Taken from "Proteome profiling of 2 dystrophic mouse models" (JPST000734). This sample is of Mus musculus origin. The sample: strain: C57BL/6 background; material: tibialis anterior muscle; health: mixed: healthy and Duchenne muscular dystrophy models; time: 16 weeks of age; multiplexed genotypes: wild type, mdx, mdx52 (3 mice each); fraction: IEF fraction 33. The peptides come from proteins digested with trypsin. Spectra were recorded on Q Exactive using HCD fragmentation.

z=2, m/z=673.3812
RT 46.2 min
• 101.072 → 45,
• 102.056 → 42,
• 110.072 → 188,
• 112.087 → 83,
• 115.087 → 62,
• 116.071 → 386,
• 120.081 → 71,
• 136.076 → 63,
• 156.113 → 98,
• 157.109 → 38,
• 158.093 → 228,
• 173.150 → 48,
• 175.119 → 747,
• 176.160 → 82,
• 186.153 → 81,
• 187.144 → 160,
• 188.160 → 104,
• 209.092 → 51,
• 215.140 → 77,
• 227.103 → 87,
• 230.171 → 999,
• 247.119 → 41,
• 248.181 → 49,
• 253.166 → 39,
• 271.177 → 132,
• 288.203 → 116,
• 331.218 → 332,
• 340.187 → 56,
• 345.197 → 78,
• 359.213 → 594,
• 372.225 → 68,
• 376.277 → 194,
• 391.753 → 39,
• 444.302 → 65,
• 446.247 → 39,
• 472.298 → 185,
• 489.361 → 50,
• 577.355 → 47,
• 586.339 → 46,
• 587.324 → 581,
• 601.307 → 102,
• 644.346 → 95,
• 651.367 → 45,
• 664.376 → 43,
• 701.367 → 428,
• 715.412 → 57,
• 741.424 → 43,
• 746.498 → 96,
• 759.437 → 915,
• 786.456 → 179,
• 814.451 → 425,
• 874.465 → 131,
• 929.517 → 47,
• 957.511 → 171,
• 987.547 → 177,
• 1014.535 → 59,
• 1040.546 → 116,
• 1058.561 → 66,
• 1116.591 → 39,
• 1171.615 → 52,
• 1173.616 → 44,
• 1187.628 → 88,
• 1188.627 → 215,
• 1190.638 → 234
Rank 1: [TMT6plex]-EIDGGLE[Methyl]TLR (prob. 0.90)
Error: +2.0 ppm
Share of listed intensity explained: 70%
Cleavages seen: 9 of 9
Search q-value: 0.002
Neutral mass: 1344.748 Da
What each peak is:
• 101.072 → 45 = unassigned,
• 102.056 → 42 = immonium E,
• 110.072 → 188 = unassigned,
• 112.087 → 83 = immonium R-17,
• 115.087 → 62 = unassigned,
• 116.071 → 386 = unassigned,
• 120.081 → 71 = unassigned,
• 136.076 → 63 = unassigned,
• 156.113 → 98 = unassigned,
• 157.109 → 38 = y1-18,
• 158.093 → 228 = y1-17,
• 173.150 → 48 = unassigned,
• 175.119 → 747 = y1,
• 176.160 → 82 = unassigned,
• 186.153 → 81 = unassigned,
• 187.144 → 160 = int. TL-28,
• 188.160 → 104 = unassigned,
• 209.092 → 51 = unassigned,
• 215.140 → 77 = int. TL,
• 227.103 → 87 = unassigned,
• 230.171 → 999 = cleaved tag,
• 247.119 → 41 = unassigned,
• 248.181 → 49 = unassigned,
• 253.166 → 39 = unassigned,
• 271.177 → 132 = y2-17,
• 288.203 → 116 = y2,
• 331.218 → 332 = a1,
• 340.187 → 56 = unassigned,
• 345.197 → 78 = unassigned,
• 359.213 → 594 = b1,
• 372.225 → 68 = y3-17,
• 376.277 → 194 = unassigned,
• 391.753 → 39 = unassigned,
• 444.302 → 65 = a2,
• 446.247 → 39 = unassigned,
• 472.298 → 185 = b2,
• 489.361 → 50 = unassigned,
• 577.355 → 47 = unassigned,
• 586.339 → 46 = unassigned,
• 587.324 → 581 = b3,
• 601.307 → 102 = unassigned,
• 644.346 → 95 = b4,
• 651.367 → 45 = unassigned,
• 664.376 → 43 = prec-18^2+,
• 701.367 → 428 = b5,
• 715.412 → 57 = unassigned,
• 741.424 → 43 = y7-18,
• 746.498 → 96 = unassigned,
• 759.437 → 915 = y7,
• 786.456 → 179 = a6,
• 814.451 → 425 = b6,
• 874.465 → 131 = y8,
• 929.517 → 47 = a7,
• 957.511 → 171 = b7,
• 987.547 → 177 = y9,
• 1014.535 → 59 = unassigned,
• 1040.546 → 116 = b8-18,
• 1058.561 → 66 = b8,
• 1116.591 → 39 = unassigned,
• 1171.615 → 52 = unassigned,
• 1173.616 → 44 = unassigned,
• 1187.628 → 88 = unassigned,
• 1188.627 → 215 = unassigned,
• 1190.638 → 234 = unassigned